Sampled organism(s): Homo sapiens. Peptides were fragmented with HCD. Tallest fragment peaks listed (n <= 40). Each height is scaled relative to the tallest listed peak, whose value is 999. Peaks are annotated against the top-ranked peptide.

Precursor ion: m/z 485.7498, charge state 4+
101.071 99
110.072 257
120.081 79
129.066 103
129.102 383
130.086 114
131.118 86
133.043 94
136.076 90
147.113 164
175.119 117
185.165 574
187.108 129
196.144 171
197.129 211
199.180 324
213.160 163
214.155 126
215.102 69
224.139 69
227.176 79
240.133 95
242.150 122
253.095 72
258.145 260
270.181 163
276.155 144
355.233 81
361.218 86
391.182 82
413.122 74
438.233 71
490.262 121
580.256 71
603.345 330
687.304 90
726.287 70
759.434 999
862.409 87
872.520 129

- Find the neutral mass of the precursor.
  Mass (neutral) 1938.970 Da, computed as (m/z − 1.00728) × 4.

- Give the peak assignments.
  y1+ (147.113), y2+ (276.155), y3+ (391.182), y7+ (862.409), y9++ (580.256), y11++ (687.304), b2+ (227.176), b3+ (355.233), y1-H2O+ (129.102), y1-NH3+ (130.086), y2-H2O+ (258.145), a2+ (199.180), internal C[Carbamidomethyl]HD (413.122), Q immonium (101.071), H immonium (110.072), C(cam) immonium (133.043)

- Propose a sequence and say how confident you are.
    ILQIVDVC[Carbamidomethyl]HDVEKDEK [firm, 99%]

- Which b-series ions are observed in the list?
  b2 and b3.

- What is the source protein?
  Probable ATP-dependent RNA helicase DDX5 (DDX5, P17844), residues 313 to 328.